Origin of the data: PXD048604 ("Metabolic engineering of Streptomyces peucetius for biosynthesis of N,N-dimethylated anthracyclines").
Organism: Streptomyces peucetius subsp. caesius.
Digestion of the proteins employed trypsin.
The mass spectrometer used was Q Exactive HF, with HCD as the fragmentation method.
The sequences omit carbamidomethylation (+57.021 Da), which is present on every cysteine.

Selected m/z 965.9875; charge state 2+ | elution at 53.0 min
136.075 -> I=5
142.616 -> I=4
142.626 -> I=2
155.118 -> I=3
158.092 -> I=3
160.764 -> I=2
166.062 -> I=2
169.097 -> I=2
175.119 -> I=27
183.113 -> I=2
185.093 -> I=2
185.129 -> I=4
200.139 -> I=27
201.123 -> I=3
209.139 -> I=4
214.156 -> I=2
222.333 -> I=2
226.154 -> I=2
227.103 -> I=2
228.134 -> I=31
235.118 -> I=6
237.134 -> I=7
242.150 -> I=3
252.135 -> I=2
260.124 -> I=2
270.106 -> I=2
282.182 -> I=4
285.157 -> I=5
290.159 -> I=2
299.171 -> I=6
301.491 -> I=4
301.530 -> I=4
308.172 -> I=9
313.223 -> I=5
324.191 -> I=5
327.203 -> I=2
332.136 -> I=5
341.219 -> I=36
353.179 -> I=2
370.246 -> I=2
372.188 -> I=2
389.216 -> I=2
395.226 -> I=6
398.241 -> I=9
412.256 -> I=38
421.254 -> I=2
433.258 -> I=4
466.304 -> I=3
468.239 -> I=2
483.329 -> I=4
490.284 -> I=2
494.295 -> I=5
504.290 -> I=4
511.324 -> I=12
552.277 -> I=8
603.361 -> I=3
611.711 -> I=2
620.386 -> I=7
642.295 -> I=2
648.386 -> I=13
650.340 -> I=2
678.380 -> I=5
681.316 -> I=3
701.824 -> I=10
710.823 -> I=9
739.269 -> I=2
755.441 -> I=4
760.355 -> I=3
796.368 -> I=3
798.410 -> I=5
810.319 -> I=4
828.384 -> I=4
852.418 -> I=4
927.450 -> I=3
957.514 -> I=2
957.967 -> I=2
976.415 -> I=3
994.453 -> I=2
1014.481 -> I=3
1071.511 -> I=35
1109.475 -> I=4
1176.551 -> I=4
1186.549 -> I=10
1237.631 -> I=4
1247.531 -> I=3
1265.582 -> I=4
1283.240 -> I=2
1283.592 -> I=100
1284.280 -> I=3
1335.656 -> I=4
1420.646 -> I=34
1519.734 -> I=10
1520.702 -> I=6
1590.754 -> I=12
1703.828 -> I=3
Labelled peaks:
175.119: y1
389.216: y3
552.277: y4
681.316: y5
828.384: y6
927.450: y7
1014.481: y8
1071.511: y9
1186.549: y10
1283.592: y11
642.295: y11^2+
1420.646: y12
710.823: y12^2+
1519.734: y13
760.355: y13^2+
1590.754: y14
1703.828: y15
852.418: y15^2+
228.134: b2
341.219: b3
412.256: b4
511.324: b5
648.386: b6
158.092: y1-NH3
372.188: y3-NH3
1265.582: y11-H2O
701.824: y12-H2O^2+
324.191: b3-NH3
395.226: b4-NH3
494.295: b5-NH3
200.139: a2
313.223: a3
483.329: a5
620.386: a6
185.129: int. IA
209.139: int. VH-CO
235.118: int. HP
237.134: int. VH
270.106: int. PDG
308.172: int. AVH
421.254: int. IAVH
136.075: immonium Y
Candidates, best first:
1. NLIAVHPDGSVFEYVDR - 99%
Modified residues: none
Elemental formula: C87H131N23O27
Precursor error: +1.0 ppm
Intensity explained: 76%
Protein: VOC family protein (OGH68_31255, A0ABY6IER7)
Taxon: Streptomyces peucetius
Order taken from the database: N1-L2, V15-D16